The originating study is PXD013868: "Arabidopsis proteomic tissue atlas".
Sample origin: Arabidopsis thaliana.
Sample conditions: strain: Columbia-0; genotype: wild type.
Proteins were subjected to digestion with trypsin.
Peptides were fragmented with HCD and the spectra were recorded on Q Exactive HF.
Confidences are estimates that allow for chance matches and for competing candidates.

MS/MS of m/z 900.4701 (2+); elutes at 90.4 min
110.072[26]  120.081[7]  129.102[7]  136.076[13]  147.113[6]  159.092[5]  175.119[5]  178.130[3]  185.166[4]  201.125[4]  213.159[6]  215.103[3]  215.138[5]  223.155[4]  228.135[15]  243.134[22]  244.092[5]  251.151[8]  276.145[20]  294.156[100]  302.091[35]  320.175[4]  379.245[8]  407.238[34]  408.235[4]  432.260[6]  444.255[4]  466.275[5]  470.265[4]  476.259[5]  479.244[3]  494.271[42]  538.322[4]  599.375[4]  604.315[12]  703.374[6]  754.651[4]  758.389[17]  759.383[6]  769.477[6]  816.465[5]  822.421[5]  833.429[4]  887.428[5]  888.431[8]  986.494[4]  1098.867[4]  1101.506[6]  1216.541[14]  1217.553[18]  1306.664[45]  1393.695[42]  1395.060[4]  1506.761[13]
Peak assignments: H immonium (110.072); a2 (129.102); Y immonium (136.076); y1 (147.113); W immonium (159.092); internal LS (201.125); internal TI (215.138); internal HL-CO (223.155); internal HL (251.151); b3-H2O (276.145); b3 (294.156); a4 (379.245); b4 (407.238); y3 (432.260); a5 (466.275); b5-H2O (476.259); b5 (494.271); y6 (703.374); y14^2 (822.421); y11 (1306.664); y12 (1393.695)
Interpretation: GVHLSPTIYEVGDWVK (confident, 99%)
Mods: none
Molecular formula: C84H126N20O24
Calculated monoisotopic mass: 1798.9254 Da
Error: +0.1 ppm
Share of listed intensity explained: 60%
Bond coverage: 7 of 15
Precursor neutral mass: 1798.926 Da
Residues whose order the peaks leave open: G1-V2, P6-E10, V11-D13, W14-V15